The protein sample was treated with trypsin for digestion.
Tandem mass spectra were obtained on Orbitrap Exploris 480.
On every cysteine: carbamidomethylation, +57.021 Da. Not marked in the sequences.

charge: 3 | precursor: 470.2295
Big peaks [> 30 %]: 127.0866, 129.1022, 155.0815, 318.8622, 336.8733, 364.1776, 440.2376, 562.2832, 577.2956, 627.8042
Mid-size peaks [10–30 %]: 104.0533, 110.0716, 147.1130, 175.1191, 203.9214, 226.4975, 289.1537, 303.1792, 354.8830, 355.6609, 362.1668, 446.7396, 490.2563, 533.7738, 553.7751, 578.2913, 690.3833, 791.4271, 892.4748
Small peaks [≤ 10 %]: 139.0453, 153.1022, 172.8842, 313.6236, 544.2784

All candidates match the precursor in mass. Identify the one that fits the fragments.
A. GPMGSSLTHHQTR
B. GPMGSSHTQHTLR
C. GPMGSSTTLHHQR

C
Matched b and y ions stand at 8 for A, 8 for B and 14 for C.

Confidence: secure
Peak labels:
m/z 175.1191: y1 +R
m/z 303.1792: y2 +Q
m/z 440.2376: y3 +H
m/z 577.2956: y4 +H
m/z 289.1537: y4^2+
m/z 690.3833: y5 +L
m/z 791.4271: y6 +T
m/z 892.4748: y7 +T
m/z 446.7396: y7^2+
m/z 490.2563: y8^2+ +S
m/z 533.7738: y9^2+ +S
m/z 562.2832: y10^2+ +G
m/z 627.8042: y11^2+ +M
m/z 155.0815: b2 +GP
m/z 553.7751: y10-NH3^2+
m/z 127.0866: a2
m/z 104.0533: immonium M
m/z 110.0716: immonium H